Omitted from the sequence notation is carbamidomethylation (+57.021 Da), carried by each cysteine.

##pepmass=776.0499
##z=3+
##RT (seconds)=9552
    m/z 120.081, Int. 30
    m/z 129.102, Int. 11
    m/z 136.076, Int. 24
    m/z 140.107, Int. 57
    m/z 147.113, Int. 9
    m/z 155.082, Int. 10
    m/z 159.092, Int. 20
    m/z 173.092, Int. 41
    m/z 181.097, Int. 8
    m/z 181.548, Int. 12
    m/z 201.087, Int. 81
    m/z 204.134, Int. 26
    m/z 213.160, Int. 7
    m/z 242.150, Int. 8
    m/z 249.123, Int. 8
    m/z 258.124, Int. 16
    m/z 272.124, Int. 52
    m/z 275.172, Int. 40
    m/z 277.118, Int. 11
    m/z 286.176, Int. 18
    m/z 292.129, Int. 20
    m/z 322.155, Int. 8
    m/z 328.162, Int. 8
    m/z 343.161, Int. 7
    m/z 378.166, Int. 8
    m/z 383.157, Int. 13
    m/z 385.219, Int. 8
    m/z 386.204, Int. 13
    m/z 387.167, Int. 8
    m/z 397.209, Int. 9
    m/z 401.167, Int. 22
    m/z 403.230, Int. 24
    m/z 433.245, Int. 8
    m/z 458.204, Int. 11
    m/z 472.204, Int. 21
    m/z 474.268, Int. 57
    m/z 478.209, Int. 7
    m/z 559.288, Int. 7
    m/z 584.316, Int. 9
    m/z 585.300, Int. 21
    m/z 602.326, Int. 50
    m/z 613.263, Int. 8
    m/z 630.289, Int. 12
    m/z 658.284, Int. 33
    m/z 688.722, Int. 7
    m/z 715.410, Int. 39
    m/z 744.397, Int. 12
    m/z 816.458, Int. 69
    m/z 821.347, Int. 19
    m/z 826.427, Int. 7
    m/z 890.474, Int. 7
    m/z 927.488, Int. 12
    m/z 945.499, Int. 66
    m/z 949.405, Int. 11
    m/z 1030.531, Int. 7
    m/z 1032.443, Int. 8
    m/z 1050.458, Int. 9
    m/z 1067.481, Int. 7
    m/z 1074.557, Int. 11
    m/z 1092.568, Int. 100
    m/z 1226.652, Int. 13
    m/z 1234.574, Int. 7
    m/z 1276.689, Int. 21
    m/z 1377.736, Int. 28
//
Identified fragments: 120.081 = immonium F; 129.102 = y1-H2O; 136.076 = immonium Y; 147.113 = y1; 159.092 = immonium W; 173.092 = a2; 201.087 = b2; 204.134 = y2; 242.150 = int LQ; 249.123 = int FE-CO; 258.124 = int AW; 272.124 = b3; 275.172 = y3; 277.118 = int FE; 286.176 = int TK(prop); 292.129 = int YQ; 328.162 = int QAQ; 378.166 = int FET; 383.157 = b4-H2O; 385.219 = y4-H2O; 386.204 = y4-NH3; 387.167 = int EAW; 401.167 = b4; 403.230 = y4; 433.245 = int TK(prop)F; 458.204 = int AEAW; 472.204 = b5; 474.268 = y5; 478.209 = int WYQ; 585.300 = y6-NH3; 602.326 = y6; 630.289 = a6; 658.284 = b6; 715.410 = y7; 744.397 = y13-H2O 2+; 816.458 = y8; 821.347 = b7; 826.427 = y14-NH3 2+; 927.488 = y9-H2O; 945.499 = y9; 949.405 = b8; 1032.443 = b9-H2O; 1050.458 = b9; 1074.557 = y10-H2O; 1092.568 = y10; 1234.574 = b10; 1276.689 = y11; 1377.736 = y12
Candidate sequences:
1. AEAEAWYQTK(prop)FETLQAQAGK: high
PTMs: propionylation on K10
Formula: C105H156N26O34
Calculated mass: 2325.1277 Da
Precursor mass error: +0.1 ppm
Species: Homo sapiens

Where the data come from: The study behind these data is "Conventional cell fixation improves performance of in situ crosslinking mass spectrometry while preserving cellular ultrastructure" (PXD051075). Organisms in this study: Escherichia coli and Homo sapiens. Digestion: trypsin. The peptide ions were fragmented by HCD; the mass spectrometer was Orbitrap Eclipse.